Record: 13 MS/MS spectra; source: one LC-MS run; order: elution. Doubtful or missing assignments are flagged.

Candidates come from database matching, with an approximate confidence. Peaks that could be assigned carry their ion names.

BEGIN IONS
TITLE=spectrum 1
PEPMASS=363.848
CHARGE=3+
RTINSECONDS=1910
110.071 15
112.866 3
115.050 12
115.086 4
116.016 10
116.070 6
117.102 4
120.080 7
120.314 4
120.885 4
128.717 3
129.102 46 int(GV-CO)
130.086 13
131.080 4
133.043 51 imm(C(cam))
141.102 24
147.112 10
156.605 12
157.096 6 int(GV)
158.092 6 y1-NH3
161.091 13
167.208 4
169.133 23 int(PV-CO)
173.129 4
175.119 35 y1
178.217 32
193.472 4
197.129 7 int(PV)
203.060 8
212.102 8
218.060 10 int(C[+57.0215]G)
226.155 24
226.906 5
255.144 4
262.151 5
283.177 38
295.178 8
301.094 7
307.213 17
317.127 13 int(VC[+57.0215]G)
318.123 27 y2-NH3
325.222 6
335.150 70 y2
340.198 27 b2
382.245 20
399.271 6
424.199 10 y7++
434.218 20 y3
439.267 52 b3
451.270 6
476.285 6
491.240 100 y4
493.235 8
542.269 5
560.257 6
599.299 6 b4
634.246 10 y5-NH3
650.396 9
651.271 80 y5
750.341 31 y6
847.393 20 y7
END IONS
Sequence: K[+114.0429]PVC[+57.0215]GVC[+57.0215]R 99%
Matched intensity: 62%
Backbone bonds with an ion: 7 of 7
Species: Homo sapiens

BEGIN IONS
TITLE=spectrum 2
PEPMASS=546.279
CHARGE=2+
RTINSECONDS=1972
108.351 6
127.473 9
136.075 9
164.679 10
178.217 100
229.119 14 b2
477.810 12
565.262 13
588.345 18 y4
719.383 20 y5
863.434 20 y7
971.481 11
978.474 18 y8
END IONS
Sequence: LDGSMAQK[+114.0429]K 85%; or LDGSMAQKK[+114.0429] 15%
Same sequence; the site is what is uncertain.
Matched intensity: 35%
Backbone bonds with an ion: 4 of 8
Species: Homo sapiens

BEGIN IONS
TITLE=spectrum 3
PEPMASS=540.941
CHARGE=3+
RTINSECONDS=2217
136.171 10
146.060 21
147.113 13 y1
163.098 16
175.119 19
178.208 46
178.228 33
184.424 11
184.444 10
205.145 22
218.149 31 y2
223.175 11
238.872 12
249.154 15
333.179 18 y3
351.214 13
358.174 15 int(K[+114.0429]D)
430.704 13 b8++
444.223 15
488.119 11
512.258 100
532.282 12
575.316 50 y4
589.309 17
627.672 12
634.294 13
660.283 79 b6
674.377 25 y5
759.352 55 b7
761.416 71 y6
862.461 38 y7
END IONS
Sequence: KETEGDVTSVK[+114.0429]DAK 99%
Matched intensity: 49%
Backbone bonds with an ion: 8 of 13
Species: Homo sapiens

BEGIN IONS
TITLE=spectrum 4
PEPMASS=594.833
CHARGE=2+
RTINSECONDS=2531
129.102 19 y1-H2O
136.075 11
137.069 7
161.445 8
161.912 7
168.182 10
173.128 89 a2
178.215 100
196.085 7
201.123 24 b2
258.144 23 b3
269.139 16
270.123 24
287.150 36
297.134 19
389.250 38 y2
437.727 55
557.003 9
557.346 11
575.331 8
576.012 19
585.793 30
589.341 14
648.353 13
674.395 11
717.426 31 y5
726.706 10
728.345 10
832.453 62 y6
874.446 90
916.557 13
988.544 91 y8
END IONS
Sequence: SLGVDSQIK[+114.0429]K 95%
Matched intensity: 41%
Backbone bonds with an ion: 5 of 9
Species: Homo sapiens

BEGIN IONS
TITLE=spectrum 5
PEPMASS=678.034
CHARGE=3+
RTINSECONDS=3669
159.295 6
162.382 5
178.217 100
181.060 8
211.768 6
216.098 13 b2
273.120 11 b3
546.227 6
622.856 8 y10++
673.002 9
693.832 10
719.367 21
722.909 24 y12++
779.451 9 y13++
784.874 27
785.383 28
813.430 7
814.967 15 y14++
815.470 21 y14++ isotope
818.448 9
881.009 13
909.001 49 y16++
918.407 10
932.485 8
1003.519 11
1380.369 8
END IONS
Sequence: SQGMALSLGDKINLSQK[+114.0429]K 50%; or SQGMALSLGDK[+114.0429]INLSQKK 25%; or SQGMALSLGDKINLSQKK[+114.0429] 15%
Same sequence; the site is what is uncertain.
Species: Homo sapiens

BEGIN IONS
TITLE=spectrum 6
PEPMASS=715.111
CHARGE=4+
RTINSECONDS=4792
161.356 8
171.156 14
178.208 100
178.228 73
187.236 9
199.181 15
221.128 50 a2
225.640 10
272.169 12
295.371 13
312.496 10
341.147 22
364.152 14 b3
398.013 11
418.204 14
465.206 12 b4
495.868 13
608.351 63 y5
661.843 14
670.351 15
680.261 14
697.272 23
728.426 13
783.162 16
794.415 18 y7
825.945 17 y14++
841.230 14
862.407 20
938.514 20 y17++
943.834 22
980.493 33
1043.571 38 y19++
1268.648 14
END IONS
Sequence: TFDTFC[+57.0215]PLGPALVTK[+114.0429]DSVADPHNLK 90%
Matched intensity: 31%
Backbone bonds with an ion: 7 of 24

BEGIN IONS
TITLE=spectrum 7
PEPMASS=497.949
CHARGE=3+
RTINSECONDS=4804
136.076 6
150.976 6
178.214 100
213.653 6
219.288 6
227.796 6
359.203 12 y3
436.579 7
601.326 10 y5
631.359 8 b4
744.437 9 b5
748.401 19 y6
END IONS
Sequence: K[+114.0429]LQFLFELPSR 90%
Matched intensity: 30%
Backbone bonds with an ion: 4 of 10
Species: Homo sapiens

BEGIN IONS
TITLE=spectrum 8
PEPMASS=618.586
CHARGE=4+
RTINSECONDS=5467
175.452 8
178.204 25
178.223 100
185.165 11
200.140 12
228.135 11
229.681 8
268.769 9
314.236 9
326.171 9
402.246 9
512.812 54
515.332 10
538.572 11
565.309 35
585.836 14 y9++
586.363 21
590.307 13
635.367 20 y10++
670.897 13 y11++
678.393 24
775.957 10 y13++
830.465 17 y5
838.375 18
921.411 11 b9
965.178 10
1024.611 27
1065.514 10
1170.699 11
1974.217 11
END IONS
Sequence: VTFLC[+57.0215]GDAGPLAVGAVIYHK[+114.0429]LR 60%
Probable co-eluting peptide: NPHPSSAFLNLIGFVSR/3 at m/z 619.33, with y5 565.31, y6 678.39, b8 838.38, b10 1065.51

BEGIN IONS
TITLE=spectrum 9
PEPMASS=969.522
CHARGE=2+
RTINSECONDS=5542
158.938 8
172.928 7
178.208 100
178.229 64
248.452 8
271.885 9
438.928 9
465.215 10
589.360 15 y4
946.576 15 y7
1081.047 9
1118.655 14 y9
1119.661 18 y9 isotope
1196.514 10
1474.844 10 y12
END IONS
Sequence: NFTTEQVTAMLLSK[+114.0429]LK 85%
Matched intensity: 24%
Backbone bonds with an ion: 4 of 15
Species: Homo sapiens

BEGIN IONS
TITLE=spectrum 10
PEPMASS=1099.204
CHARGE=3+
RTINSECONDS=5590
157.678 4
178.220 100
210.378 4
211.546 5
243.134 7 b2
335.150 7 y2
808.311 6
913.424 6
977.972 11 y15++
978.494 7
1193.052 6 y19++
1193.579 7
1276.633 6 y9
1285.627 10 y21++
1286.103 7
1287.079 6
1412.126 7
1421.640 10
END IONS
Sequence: EILVGDVGQTVDDPYATFVK[+114.0429]MLPDKDC[+57.0215]R 35%; or EILVGDVGQTVDDPYATFVKMLPDK[+114.0429]DC[+57.0215]R 25%
Same sequence; the site is what is uncertain.

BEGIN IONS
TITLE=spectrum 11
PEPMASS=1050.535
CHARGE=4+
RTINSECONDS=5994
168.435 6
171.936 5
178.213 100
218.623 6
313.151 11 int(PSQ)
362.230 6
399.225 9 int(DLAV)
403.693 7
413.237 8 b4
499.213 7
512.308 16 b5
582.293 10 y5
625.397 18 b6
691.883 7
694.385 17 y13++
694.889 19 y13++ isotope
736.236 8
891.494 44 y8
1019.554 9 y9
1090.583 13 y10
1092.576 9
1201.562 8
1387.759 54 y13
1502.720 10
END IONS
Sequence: IDLAVLLGK[+114.0429]TPSTMENDSSNLDPSQAPSLAQPLVFSNSK 60%

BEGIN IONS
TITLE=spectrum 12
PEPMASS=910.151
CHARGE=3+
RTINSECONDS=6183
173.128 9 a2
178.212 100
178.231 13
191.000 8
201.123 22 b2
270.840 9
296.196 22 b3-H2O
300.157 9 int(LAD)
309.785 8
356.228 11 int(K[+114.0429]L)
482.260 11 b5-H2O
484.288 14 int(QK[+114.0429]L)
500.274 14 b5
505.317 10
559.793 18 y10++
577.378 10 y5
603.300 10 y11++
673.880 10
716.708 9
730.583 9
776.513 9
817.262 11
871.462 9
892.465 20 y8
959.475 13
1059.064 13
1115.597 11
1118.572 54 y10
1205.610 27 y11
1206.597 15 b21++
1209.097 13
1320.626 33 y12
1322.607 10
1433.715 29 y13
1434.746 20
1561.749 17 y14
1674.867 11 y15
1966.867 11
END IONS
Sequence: ISLADIAQK[+114.0429]LQLDSPEDAEFIVAK 90%
Matched intensity: 55%
Backbone bonds with an ion: 11 of 23
Species: Homo sapiens

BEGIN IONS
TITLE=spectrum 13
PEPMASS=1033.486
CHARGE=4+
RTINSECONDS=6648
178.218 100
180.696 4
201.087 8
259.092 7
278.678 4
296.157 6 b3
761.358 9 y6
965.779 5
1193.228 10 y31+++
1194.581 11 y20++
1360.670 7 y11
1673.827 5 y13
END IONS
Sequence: [-17.0265]-QLAEEPMDTDQGNSMLSAIQSEVAK[+114.0429]NQMLIEEEVQK 60%

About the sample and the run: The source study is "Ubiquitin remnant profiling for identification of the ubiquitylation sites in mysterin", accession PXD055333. This sample is of Homo sapiens origin. Sample details: strain: HEK293T; material: cells; genotype: mysterin RZ finger mutant (H4509A) overexpression; extract: K-ε-GG ubiquitin remnant peptide enrichment. Proteins were digested with trypsin. Spectra from Orbitrap Fusion Lumos, fragmentation method HCD.